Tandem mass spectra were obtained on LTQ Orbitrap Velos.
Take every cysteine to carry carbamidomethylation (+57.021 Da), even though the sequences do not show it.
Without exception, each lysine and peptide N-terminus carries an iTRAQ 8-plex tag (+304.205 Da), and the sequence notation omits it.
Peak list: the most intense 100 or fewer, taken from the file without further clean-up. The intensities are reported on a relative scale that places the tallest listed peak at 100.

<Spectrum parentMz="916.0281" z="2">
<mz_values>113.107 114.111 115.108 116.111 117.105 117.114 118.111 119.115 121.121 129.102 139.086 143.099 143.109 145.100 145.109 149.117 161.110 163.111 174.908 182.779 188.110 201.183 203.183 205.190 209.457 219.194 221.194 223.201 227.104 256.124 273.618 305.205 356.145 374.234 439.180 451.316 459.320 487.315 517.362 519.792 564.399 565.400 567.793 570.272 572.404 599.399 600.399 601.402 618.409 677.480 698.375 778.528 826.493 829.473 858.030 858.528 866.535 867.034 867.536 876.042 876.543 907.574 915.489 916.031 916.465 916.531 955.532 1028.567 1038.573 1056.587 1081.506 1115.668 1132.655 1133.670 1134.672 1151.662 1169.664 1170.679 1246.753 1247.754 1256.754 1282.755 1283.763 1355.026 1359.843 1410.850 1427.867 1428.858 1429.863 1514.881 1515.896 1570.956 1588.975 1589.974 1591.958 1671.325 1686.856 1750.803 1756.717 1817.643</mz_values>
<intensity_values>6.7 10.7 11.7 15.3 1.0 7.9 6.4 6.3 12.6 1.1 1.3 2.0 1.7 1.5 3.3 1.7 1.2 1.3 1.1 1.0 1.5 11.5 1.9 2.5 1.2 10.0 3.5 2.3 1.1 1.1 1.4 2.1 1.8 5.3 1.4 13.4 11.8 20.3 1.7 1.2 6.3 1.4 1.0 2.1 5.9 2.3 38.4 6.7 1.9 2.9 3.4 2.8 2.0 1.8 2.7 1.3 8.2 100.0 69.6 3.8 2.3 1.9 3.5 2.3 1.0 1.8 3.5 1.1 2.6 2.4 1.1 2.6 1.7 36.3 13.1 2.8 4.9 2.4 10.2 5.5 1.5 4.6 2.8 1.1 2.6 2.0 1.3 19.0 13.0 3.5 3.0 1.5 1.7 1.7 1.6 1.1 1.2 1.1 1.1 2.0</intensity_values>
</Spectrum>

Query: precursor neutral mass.
With 1.00728 as the proton mass, (m/z − 1.00728) × 2 = 1830.042 Da.

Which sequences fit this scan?
S(ph)ILPEETLLK
Confidence: 99%

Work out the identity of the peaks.
113.107 tag reporter, 114.111 tag reporter, 115.108 tag reporter, 116.111 tag reporter, 117.105 tag reporter, 117.114 tag reporter, 118.111 tag reporter, 119.115 tag reporter, 121.121 tag reporter, 227.104 internal PE, 356.145 internal PEE, 451.316 y1, 487.315 b2-H3PO4, 564.399 y2, 565.400 y2 isotope, 570.272 internal PEETL, 600.399 b3-H3PO4, 601.402 b3-H3PO4 isotope, 677.480 y3, 698.375 b3, 778.528 y4, 826.493 b5-H3PO4, 867.034 precursor-H3PO4++, 867.536 precursor-H3PO4++ isotope, 907.574 y5, 916.031 precursor++, 916.531 precursor++ isotope, 955.532 b6-H3PO4, 1056.587 b7-H3PO4, 1115.668 y7-H2O, 1133.670 y7, 1134.672 y7 isotope, 1169.664 b8-H3PO4, 1170.679 b8-H3PO4 isotope, 1246.753 y8, 1247.754 y8 isotope, 1282.755 b9-H3PO4, 1283.763 b9-H3PO4 isotope, 1359.843 y9

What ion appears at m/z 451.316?
The annotation at m/z 451.316 is y1, which stands for the last residue (K), charge 1+.

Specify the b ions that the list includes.
b3.

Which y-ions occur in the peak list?
y1, y2, y3, y4, y5, y7, y8 and y9.

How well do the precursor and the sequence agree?
The error is +2.8 ppm, given a calculated m/z of 916.0255.